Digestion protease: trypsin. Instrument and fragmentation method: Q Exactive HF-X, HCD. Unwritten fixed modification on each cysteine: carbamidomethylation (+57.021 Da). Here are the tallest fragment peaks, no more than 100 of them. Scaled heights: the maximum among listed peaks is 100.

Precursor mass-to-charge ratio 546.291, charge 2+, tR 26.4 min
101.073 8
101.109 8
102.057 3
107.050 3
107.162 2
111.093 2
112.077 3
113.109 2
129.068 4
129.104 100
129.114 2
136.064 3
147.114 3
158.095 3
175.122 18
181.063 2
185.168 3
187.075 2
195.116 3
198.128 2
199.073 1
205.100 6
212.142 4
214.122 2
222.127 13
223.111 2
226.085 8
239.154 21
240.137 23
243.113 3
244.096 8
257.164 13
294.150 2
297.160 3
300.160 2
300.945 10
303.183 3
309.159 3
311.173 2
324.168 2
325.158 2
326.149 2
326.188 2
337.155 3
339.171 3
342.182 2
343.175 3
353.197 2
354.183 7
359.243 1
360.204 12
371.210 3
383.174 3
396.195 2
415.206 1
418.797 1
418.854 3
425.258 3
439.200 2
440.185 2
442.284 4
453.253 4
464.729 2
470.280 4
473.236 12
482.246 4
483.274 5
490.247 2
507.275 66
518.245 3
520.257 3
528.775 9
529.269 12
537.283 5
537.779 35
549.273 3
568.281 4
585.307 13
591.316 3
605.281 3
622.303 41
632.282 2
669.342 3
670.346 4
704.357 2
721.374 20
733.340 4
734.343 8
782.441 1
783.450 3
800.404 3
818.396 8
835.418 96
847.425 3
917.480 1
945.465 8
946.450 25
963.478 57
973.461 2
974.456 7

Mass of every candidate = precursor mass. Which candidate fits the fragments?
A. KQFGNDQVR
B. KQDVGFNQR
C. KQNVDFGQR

C, peptide KQNVDFGQR.

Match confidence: 99%
Peak labels: 101.073 -> imm. Q, 101.109 -> a(1), 129.114 -> imm. R, 158.095 -> y(1)-NH3, 175.122 -> y(1), 205.100 -> internal FG, 214.122 -> internal NV, 239.154 -> b(2)-H2O, 240.137 -> b(2)-NH3, 243.113 -> internal QN, 257.164 -> b(2), 303.183 -> y(2), 342.182 -> internal QNV, 343.175 -> y(3)-NH3, 353.197 -> b(3)-H2O, 354.183 -> b(3)-NH3, 360.204 -> y(3), 371.210 -> b(3), 442.284 -> a(4), 453.253 -> b(4)-NH3, 470.280 -> b(4), 473.236 -> y(8)-H2O(2+), 482.246 -> y(8)(2+), 490.247 -> y(4)-NH3, 507.275 -> y(4), 537.283 -> precursor-H2O(2+), 537.779 -> precursor-NH3(2+), 568.281 -> b(5)-NH3, 585.307 -> b(5), 605.281 -> y(5)-NH3, 622.303 -> y(5), 721.374 -> y(6), 818.396 -> y(7)-NH3, 835.418 -> y(7), 945.465 -> y(8)-H2O, 946.450 -> y(8)-NH3, 963.478 -> y(8)